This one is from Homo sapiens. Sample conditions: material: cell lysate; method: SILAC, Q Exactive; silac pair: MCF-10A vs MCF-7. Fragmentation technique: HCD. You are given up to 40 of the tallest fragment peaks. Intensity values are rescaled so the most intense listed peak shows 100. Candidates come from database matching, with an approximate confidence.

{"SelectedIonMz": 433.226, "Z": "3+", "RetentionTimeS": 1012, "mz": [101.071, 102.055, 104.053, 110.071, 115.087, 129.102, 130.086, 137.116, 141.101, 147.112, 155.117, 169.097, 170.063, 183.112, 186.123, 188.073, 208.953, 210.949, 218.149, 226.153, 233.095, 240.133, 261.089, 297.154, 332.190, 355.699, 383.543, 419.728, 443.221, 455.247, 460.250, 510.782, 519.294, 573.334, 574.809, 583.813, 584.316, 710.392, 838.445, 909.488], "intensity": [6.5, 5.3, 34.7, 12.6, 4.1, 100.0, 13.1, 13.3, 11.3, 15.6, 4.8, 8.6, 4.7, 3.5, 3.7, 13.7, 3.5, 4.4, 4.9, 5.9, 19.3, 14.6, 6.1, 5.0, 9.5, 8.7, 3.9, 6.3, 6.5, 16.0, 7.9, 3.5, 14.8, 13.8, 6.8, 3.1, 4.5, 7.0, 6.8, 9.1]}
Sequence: MEKAGAHLQGGAK, probability 0.99
Molecular formula: C54H92N18O17S; Calculated monoisotopic mass: 1296.6609 Da; Organism: Homo sapiens; Precursor neutral mass: 1296.656 Da
Fragment assignments:
147.112,y1 +K
218.149,y2 +A
332.190,y4 +GG
460.250,y5 +Q
573.334,y6 +L
710.392,y7 +H
355.699,y7++
838.445,y9 +GA
419.728,y9++
909.488,y10 +A
455.247,y10++
519.294,y11++ +K
583.813,y12++ +E
261.089,b2 +ME
129.102,y1-H2O
130.086,y1-NH3
443.221,y5-NH3
510.782,y11-NH3++
574.809,y12-H2O++
233.095,a2
101.071,immonium Q
102.055,immonium E
104.053,immonium M
110.071,immonium H